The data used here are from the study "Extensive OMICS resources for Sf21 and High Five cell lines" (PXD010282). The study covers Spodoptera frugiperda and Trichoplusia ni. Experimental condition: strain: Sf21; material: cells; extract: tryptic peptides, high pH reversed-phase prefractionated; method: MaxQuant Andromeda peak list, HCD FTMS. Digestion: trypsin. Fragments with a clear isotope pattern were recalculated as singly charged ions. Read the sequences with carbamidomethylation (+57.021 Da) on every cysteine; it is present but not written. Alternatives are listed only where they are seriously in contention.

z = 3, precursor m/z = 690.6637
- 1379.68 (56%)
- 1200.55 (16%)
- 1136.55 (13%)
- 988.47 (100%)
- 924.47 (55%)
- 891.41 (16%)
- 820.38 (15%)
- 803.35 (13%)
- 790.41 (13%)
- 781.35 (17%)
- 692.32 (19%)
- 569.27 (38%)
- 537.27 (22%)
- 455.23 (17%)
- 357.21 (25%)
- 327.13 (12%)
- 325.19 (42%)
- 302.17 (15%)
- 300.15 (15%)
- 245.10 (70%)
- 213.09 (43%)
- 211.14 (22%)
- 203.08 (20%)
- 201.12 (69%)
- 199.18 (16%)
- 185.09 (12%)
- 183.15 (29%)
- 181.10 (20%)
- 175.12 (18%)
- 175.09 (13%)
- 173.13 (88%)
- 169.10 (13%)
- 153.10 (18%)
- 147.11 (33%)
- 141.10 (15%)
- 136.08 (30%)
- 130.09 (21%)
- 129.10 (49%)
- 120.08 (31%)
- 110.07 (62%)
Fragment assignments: 147.11 [y1+ +K]; 692.32 [y5+]; 820.38 [y6+ +Q]; 891.41 [y7+ +A]; 988.47 [y8+ +P]; 1200.55 [y10+ +PD]; 201.12 [b2+ +SL]; 302.17 [b3+ +T]; 129.10 [y1-H2O+]; 130.09 [y1-NH3+]; 803.35 [y6-NH3+]; 924.47 [y8-CH4SO+]; 1136.55 [y10-CH4SO+]; 173.13 [a2+]; 141.10 [internal PA-CO]; 169.10 [internal PA]; 183.15 [internal PI-CO]; 185.09 [internal PD-CO]; 211.14 [internal PI]; 213.09 [internal PD]; 245.10 [internal PM(+15.99)]; 325.19 [internal PIN]; 327.13 [internal NPD]; 455.23 [internal PM(+15.99)PI]; 537.27 [internal PINPD]; 569.27 [internal PM(+15.99)PIN]; 110.07 [imm H]; 120.08 [imm F]
Proposed sequence: SLTPM(+15.99)PINPDPAQFNM(+15.99)HK - fairly confident
Mods: oxidation on M5 and oxidation on M16; Chemical formula: C90H140N24O28S2; Monoisotopic mass: 2068.9710 Da; Share of listed intensity explained: 79%; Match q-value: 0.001